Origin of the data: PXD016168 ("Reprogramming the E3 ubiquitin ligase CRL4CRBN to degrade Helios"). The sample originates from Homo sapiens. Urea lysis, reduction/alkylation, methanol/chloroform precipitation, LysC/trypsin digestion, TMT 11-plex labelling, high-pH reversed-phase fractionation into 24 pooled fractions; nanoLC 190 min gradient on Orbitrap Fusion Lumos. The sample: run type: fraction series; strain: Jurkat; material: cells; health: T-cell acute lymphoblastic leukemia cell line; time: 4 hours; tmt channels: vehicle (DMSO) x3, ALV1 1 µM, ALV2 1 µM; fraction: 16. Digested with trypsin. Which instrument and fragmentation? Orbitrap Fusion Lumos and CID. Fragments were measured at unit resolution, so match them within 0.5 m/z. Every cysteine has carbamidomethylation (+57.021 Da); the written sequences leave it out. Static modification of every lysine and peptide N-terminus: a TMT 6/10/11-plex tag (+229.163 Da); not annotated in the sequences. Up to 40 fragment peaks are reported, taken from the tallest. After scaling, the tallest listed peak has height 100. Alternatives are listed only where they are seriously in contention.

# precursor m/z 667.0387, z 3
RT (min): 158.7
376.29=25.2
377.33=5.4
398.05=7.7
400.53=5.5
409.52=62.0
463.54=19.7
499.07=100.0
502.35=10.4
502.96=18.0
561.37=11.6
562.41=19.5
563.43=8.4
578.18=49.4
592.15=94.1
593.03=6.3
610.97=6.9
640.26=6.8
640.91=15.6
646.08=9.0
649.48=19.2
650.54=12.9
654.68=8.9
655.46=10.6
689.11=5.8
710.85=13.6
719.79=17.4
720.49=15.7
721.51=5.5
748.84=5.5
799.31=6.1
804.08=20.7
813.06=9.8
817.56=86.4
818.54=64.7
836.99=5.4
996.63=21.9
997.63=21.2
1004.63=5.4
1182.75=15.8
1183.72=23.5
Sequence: HNTVLMAWPASWK (99%)
Modified residues: only the fixed ones
Monoisotopic mass: 1998.0915 Da
Share of listed intensity explained: 61%
Protein: Solute carrier family 12 member 7 (SLC12A7, Q9Y666)
Organism: Homo sapiens
Neutral mass: 1998.094 Da
Ions assigned: 376.29 -> y(1); 377.33 -> y(1)+i; 398.05 -> b(5)^2; 409.52 -> y(5)^2; 463.54 -> b(6)^2; 499.07 -> b(7)^2; 502.35 -> y(6)^2; 562.41 -> y(2); 563.43 -> y(2)+i; 592.15 -> b(8)^2; 649.48 -> y(3); 719.79 -> b(11)^2; 720.49 -> y(4); 721.51 -> y(4)+i; 817.56 -> y(5); 996.63 -> b(7); 1182.75 -> b(8)